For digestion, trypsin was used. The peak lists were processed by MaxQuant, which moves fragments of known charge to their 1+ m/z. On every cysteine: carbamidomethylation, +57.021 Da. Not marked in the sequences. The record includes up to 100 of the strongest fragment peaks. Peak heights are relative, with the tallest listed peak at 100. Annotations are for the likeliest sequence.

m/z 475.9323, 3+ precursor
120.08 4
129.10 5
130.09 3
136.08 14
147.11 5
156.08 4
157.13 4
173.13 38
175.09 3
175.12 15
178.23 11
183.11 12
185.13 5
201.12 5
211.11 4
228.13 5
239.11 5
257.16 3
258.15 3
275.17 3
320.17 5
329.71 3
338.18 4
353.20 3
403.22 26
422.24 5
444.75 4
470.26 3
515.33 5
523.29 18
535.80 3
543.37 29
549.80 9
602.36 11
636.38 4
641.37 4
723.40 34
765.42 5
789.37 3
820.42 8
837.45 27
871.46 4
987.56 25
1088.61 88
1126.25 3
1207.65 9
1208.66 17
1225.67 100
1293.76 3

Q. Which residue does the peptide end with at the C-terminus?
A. R, arginine.

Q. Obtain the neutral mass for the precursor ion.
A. 1424.775 Da, which is the difference m/z − 1.00728 multiplied by 3.

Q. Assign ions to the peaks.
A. y1 +R at 175.12, y4 +VLR at 543.37, y5++ +D at 329.71, y7++ +TE at 444.75, y8 +V at 987.56, y9 +T at 1088.61, y10 +H at 1225.67, b2 +SI at 201.12, b3 +H at 338.18, b6++ +TVT at 320.17, y5-NH3 at 641.37, y7-NH3 at 871.46, y9-H2O++ at 535.80, y10-H2O at 1207.65, b2-H2O at 183.11, a2 at 173.13, p-NH3+++ at 470.26, internal HT at 239.11

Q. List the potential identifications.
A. SIHTVTEDVLRR
Confidence in the match: 99%

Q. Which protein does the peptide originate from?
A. Zinc finger protein 773-like isoform X2 (LOC113494983, A0A7E5VM03, Trichoplusia ni), residues 503 to 514.